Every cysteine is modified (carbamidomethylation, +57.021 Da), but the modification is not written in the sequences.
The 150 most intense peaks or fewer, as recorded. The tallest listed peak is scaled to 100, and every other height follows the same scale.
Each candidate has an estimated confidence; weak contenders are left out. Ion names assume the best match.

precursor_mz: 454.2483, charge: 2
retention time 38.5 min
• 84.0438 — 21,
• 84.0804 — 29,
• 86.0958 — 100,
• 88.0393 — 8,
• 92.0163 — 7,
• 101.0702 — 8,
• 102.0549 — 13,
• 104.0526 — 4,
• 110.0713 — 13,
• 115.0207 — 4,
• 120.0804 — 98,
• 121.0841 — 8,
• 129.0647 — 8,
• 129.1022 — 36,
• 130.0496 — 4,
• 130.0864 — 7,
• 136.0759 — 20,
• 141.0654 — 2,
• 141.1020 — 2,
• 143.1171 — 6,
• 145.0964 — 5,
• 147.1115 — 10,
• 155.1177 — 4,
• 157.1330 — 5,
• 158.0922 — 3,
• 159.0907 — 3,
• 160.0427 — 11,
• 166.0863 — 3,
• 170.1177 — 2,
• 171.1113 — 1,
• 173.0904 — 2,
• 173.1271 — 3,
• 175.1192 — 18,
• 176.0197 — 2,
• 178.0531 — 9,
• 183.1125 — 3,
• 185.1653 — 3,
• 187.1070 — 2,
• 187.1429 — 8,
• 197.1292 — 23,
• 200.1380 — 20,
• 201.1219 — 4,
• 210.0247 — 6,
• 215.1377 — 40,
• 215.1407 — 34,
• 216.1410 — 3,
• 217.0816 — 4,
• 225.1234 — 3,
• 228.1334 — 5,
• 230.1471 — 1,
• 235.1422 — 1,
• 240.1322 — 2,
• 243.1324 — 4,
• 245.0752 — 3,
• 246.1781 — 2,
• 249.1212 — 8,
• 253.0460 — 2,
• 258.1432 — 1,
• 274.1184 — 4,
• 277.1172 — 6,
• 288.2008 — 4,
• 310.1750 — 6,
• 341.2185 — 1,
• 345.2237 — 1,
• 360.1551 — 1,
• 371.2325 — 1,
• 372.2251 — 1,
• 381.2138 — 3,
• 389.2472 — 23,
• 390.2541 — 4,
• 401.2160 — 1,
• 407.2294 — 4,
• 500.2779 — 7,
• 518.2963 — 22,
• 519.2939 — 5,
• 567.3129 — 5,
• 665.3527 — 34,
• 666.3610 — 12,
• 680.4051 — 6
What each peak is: 175.12 -> y1 +R | 288.20 -> y2 +L | 389.25 -> y3 +T | 518.30 -> y4 +E | 665.35 -> y5 +F | 243.13 -> b2 +EI | 158.09 -> y1-NH3 | 371.23 -> y3-H2O | 372.23 -> y3-NH3 | 500.28 -> y4-H2O | 381.21 -> y6-NH3++ | 225.12 -> b2-H2O | 102.05 -> a1 | 215.14 -> a2 | 249.12 -> internal-FE-CO | 277.12 -> internal-FE | 84.04 -> Imm-E-H2O | 86.10 -> Imm-L/I | 120.08 -> Imm-F | 121.08 -> Imm-F 13C | 216.14 -> a2 13C | 390.25 -> y3 13C | 666.36 -> y5 13C
Likeliest peptide: EIFETLR (98%)
Modified residues: none
Chemical formula: C41H66N10O13
Precursor error: +1.1 ppm
Matched intensity: 54%
Bonds covered: 5 of 6
Organism: Mus musculus
Order not shown by the fragments: E1-I2

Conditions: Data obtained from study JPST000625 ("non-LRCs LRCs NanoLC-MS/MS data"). The biological material was derived from Mus musculus. Proteolysis was carried out with trypsin. MS/MS acquired on Q Exactive.